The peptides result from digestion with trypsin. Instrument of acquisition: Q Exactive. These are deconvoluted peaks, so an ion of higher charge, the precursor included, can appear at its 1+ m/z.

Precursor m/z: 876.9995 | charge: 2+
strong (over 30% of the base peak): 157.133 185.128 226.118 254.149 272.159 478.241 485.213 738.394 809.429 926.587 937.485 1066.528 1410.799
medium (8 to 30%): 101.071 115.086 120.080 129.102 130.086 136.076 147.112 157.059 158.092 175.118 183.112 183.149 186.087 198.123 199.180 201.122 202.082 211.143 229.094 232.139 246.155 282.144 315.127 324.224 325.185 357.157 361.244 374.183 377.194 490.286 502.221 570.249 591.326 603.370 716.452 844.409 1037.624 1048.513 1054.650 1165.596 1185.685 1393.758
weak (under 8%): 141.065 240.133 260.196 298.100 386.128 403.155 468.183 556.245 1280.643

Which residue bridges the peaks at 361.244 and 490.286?
That is a gap of 129.042, so it matches glutamate (E) (residue mass 129.043).

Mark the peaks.
101.07 = immonium Q, 129.10 = y1-H2O, 130.09 = y1-NH3, 147.11 = y1, 157.13 = a2, 183.11 = int LS-H2O, 183.15 = int PI-CO, 185.13 = b2, 198.12 = int PQ-CO, 201.12 = int LS, 211.14 = int PI, 226.12 = int PQ, 254.15 = b3-H2O, 260.20 = y2, 272.16 = b3, 324.22 = int PIL, 325.19 = b4-H2O, 357.16 = int PQM, 361.24 = y3, 485.21 = int PQMQ, 490.29 = y4, 603.37 = y5, 716.45 = y6, 926.59 = y8, 1037.62 = y9-NH3, 1054.65 = y9, 1185.69 = y10, 1393.76 = y12-NH3, 1410.80 = y12

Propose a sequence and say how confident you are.
* ALSAPQMQPILIETLK, 0.99